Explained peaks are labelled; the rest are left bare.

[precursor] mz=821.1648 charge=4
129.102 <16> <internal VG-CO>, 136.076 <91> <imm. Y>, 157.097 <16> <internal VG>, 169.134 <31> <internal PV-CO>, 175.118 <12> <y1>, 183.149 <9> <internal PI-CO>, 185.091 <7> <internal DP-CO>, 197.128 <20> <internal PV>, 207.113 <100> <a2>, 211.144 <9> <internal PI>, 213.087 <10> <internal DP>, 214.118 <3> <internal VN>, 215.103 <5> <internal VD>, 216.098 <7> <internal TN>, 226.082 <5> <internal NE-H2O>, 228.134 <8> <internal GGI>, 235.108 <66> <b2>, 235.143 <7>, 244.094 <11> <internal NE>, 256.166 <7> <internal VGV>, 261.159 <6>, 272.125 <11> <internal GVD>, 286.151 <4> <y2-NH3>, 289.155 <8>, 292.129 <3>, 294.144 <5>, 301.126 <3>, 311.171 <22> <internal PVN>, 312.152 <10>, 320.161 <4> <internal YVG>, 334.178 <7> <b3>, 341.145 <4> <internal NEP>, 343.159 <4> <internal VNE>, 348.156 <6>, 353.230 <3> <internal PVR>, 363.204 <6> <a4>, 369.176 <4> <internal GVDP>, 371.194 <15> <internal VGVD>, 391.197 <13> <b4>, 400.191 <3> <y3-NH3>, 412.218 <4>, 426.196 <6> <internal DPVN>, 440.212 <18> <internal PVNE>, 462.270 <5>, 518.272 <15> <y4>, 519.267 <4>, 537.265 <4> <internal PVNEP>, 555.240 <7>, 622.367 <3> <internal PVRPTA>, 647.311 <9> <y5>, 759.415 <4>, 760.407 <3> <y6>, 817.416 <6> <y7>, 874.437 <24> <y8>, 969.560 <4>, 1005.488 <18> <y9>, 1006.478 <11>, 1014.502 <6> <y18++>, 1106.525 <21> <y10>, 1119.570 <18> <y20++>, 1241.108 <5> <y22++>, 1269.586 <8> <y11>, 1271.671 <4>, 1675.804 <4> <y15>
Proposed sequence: AYVGVDPVNEPIPVRPTAHYTMGGIETNQR [very high, 99%]
Monoisotopic mass: 3280.6299 Da; Precursor error: +0.1 ppm; Bond coverage: 16 of 29; Taxon: Proteus mirabilis; Neutral mass: 3280.630 Da; Residues the ladder does not order: A1-Y2, V5-V8, N9-E10, P11-I12, P13-R15, P16-H19, T27-Q29

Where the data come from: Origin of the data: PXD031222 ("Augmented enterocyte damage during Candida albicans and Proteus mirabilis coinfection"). The study covers Candida albicans and Proteus mirabilis HI4320. Sample conditions: strain: HI4320; medium: KBM cell culture medium; treatment: none (unconditioned medium); time: 5 h. Enzyme: trypsin. Acquired on Q Exactive HF.